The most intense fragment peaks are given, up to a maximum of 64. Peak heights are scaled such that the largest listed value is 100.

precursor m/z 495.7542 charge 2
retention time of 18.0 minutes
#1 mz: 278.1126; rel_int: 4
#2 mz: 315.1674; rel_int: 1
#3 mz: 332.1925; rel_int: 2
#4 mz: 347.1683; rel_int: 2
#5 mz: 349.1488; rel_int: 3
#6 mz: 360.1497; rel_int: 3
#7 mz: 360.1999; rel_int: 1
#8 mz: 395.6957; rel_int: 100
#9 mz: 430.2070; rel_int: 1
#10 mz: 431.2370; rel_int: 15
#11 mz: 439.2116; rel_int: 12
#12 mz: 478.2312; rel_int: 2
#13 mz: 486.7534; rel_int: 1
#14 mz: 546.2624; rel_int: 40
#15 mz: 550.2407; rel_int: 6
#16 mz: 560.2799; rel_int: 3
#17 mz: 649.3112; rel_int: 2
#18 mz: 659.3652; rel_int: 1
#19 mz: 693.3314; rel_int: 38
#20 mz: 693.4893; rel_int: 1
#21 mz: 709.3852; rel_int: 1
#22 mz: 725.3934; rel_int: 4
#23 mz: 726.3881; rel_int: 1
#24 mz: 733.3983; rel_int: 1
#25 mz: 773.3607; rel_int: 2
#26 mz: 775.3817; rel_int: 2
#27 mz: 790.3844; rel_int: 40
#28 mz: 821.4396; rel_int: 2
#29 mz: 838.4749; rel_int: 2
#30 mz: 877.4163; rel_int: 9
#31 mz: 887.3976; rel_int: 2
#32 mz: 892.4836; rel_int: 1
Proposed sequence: ISPFDANAR (0.99)
Formula: C43H67N13O14
Calculated monoisotopic mass: 989.4930 Da
Matched intensity: 85%
Bonds covered: 6 of 8
Taxon: Myxococcus xanthus
Explained peaks:
347.1683,y6++
360.1999,y3
395.6957,y7++
430.2070,y8-H2O++
431.2370,y4
439.2116,y8++
486.7534,precursor-H2O++
546.2624,y5
693.3314,y6
773.3607,y7-NH3
790.3844,y7
877.4163,y8

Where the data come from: The specimen is from Myxococcus xanthus DK 1622. Experimental condition: strain: DK1622 background; material: cells. Protein cleavage by trypsin. Instrument used: Orbitrap Exploris 480. Fragmentation used: HCD.